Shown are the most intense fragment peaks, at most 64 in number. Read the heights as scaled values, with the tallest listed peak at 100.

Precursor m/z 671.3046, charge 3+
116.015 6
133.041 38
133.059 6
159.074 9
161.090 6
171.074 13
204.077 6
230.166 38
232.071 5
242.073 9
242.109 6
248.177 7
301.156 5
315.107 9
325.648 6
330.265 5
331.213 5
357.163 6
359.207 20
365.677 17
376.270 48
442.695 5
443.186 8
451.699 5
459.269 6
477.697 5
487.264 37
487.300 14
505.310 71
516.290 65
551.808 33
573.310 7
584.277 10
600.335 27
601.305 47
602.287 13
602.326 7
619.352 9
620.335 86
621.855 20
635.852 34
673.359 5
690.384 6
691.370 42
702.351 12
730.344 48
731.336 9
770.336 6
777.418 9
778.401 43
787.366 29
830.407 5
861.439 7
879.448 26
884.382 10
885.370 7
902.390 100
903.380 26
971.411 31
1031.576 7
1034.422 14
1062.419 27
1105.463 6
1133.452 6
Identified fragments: {"y1": 376.270, "y2": 505.310, "y3": 620.335, "y4": 691.370, "y5": 778.401, "y6": 879.448, "b1": 359.207, "b2": 487.264, "b3": 601.305, "b4": 730.344, "b5": 787.366, "b6": 902.390, "b7": 1062.419, "b8": 1133.452, "y2-H2O": 487.300, "y3-H2O": 602.326, "y4-H2O": 673.359, "y6-H2O": 861.439, "b3-NH3": 584.277, "b5-NH3": 770.336, "b6-H2O": 884.382, "b6-NH3": 885.370, "a1": 331.213, "a2": 459.269, "a3": 573.310, "a4": 702.351, "a7": 1034.422, "a8": 1105.463, "SA internal": 159.074, "C[Carbamidomethyl]A-CO internal": 204.077, "C[Carbamidomethyl]A internal": 232.071, "imm(C(cam))": 133.041, "whole tag": 230.166}
Interpretation: [TMT6plex]-EQNEGDC[Carbamidomethyl]ATSAN[Deamidated]EK[TMT6plex] 98%
Share of listed intensity explained: 67%
From protein: Large ribosomal subunit protein uL10m (Mrpl10, Q3TBW2)
Location: 239-252
Taxon: Mus musculus
Observed mass: 2010.892 Da
Stretches of unproven order: none

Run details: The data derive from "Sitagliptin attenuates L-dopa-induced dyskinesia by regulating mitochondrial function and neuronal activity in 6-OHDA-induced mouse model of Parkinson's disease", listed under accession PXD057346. The origin of the sample is Mus musculus. Experimental condition: run type: fraction series; material: striatum; mixed conditions: vehicle + L-dopa and sitagliptin + L-dopa; fraction: fraction 01. Proteolysis was carried out with trypsin. Acquired on Orbitrap Exploris 240 with HCD.